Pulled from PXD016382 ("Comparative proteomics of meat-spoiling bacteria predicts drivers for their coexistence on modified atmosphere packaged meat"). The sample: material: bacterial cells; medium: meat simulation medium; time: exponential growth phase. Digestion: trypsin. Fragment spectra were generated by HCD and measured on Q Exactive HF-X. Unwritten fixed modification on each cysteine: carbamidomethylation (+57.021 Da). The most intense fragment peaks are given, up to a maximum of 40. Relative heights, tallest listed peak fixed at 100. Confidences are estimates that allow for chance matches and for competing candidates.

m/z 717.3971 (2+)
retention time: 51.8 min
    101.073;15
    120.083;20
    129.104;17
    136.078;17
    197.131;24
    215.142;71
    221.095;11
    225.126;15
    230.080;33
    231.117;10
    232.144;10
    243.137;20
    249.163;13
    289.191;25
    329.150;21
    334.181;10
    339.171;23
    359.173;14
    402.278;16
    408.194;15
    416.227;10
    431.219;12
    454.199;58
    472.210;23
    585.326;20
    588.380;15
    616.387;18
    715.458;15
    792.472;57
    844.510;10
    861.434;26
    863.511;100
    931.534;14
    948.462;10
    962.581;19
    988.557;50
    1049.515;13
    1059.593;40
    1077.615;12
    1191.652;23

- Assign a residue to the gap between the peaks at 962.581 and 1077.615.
  Taking the difference yields 115.034, in agreement with aspartate (D), residue mass 115.027.

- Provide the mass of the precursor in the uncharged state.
  (m/z − 1.00728) × 2 = 1432.780 Da.

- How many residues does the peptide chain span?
  Number of residues: 14.

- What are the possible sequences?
  EINDVAGFSVIAAK 99%

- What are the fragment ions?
  120.08 imm F, 129.10 y1-H2O, 215.14 a2, 225.13 b2-H2O, 230.08 internal ND, 243.14 b2, 289.19 y3, 329.15 internal NDV, 334.18 internal FSV, 339.17 b3-H2O, 402.28 y4, 454.20 b4-H2O, 472.21 b4, 588.38 y6, 792.47 y8, 863.51 y9, 962.58 y10, 1059.59 y11-H2O, 1077.62 y11, 1191.65 y12

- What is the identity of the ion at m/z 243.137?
  The peak at m/z 243.137 comes from b2, that is, the first 2 residues (EI), charge 1+.

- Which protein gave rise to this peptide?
  Alanine--tRNA ligase (alaS, A0AAW8RDL1, Carnobacterium divergens), residues 770 to 783.

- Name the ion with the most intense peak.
  You are looking at y9 at m/z 863.511, which corresponds to the last 9 residues (AGFSVIAAK), charge 1+.